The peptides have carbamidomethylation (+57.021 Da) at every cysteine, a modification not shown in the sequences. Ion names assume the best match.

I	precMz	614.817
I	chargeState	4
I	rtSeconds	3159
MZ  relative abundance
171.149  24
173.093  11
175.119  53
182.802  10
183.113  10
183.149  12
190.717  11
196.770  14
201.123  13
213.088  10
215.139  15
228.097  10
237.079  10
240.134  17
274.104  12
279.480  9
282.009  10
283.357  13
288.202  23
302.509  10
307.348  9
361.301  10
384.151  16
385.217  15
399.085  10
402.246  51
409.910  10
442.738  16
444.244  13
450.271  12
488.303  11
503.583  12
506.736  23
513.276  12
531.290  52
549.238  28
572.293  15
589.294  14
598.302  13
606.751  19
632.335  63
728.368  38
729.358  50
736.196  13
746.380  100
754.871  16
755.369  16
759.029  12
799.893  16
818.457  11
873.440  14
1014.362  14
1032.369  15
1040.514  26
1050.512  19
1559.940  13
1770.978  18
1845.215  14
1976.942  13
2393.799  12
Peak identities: y1 +R 175.119, y2 +I 288.202, y3 +N 402.246, y4 +E 531.290, y5 +T 632.335, y6 +N 746.380, b3 +DGT 274.104, b9 1040.514, b10^2 +H 589.294, y3-NH3 385.217, y4-H2O 513.276, y6-H2O 728.368, y6-NH3 729.358, b4-H2O 384.151, b13-H2O^2 754.871, int. TA 173.093, b13-H2O^2 iso1 755.369
Putative peptide: DGTQKPLYHHFTTAINTENIR
Confidence: high
Modifications: none
Elemental formula: C108H166N32O34
Calculated monoisotopic mass: 2455.2244 Da
Matched intensity: 49%
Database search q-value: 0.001
Neutral mass: 2455.239 Da
Residues whose order the peaks leave open: D1-T3, Q4-H9, F11-I15

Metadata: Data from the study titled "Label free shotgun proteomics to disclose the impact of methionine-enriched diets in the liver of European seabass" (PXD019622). Organism: Dicentrarchus labrax. The sample: material: liver; time: 85 days of feeding. Digestion enzyme: trypsin. Note that the instrument was Q Exactive.